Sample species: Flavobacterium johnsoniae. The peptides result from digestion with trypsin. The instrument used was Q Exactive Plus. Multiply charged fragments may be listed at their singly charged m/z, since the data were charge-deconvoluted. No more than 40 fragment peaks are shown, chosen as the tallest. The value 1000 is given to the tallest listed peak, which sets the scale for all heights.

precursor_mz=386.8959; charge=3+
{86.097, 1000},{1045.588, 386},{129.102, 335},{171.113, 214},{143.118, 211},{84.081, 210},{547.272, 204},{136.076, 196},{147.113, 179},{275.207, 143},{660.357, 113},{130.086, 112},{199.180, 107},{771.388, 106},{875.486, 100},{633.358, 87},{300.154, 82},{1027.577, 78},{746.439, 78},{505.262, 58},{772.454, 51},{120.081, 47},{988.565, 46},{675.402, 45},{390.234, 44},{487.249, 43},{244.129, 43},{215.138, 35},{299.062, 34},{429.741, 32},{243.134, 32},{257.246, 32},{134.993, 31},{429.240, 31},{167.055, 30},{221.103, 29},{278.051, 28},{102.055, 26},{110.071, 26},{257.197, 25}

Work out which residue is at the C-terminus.
K = lysine.

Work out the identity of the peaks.
y1 +K (147.11), y2 +K (275.21), y3 +D (390.23), y4 +D (505.26), y5 +K (633.36), y6 +L (746.44), y7 +E (875.49), y8 +L (988.57), y9 +G (1045.59), b2 +LG (171.11), y1-H2O (129.10), y1-NH3 (130.09), y2-H2O (257.20), y4-H2O (487.25), y4-H2O++ (244.13), y7-H2O++ (429.24), y9-H2O (1027.58), a2 (143.12), int LE-CO (215.14), int LE (243.13), int GLE (300.15), imm. K-NH3 (84.08), imm. L/I (86.10), imm. E (102.06), y7-H2O++ isotope (429.74)

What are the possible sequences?
LGLELKDDKK
Probability: 99%
Competing matches: n/a

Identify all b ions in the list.
b2.

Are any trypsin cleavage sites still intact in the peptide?
2, on the C-terminal side of K6 and K9.